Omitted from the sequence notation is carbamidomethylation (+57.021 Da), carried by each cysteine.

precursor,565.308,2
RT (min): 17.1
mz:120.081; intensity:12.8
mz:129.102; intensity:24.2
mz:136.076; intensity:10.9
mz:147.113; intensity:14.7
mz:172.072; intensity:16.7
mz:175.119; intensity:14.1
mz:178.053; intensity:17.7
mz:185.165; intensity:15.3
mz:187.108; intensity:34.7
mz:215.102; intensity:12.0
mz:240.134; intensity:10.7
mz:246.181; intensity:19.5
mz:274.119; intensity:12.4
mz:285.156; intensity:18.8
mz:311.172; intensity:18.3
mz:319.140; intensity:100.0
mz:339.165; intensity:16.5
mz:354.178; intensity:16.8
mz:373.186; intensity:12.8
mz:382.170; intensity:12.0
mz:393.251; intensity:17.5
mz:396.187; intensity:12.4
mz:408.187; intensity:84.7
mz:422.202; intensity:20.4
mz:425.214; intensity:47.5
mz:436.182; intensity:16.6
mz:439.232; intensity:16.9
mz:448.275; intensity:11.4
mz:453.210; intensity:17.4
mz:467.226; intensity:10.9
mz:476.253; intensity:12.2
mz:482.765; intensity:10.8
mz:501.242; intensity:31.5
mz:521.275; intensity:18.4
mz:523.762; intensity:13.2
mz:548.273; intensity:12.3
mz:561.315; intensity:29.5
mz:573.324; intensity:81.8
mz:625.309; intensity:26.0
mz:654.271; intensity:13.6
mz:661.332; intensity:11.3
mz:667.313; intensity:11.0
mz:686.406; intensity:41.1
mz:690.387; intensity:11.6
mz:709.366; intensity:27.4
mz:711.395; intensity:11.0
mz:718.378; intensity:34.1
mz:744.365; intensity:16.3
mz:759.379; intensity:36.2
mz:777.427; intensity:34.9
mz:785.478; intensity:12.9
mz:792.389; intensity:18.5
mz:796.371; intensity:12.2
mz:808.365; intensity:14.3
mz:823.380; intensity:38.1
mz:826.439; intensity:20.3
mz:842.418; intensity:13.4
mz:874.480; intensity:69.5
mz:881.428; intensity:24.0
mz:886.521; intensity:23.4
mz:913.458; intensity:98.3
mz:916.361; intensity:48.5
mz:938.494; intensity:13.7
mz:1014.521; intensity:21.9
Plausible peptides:
1. NETVLPTVEK - 90%
Modifications: none
Bond coverage: 5 of 9
Protein match: FAD-binding PCMH-type domain-containing protein (PPAR00522_LOCUS5115, A0A7S0UPY4)
Protein positions: 701-710
Neutral mass: 1128.601 Da
Order not shown by the fragments: N1-E2, P6-E9
Ions assigned:
ion	m/z
y1-H2O	129.102
y1	147.113
y5	573.324
y6	686.406
y7	785.478
y8	886.521

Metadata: Taxon: Polytomella sp. SAG 198.80. Recorded for this sample: strain: SAG 198.80; material: cells; medium: HBP medium with butyrate (1 gC/L); time: exponential growth phase. Cleavage enzyme: trypsin. The experiment used Q Exactive HF as its mass spectrometer.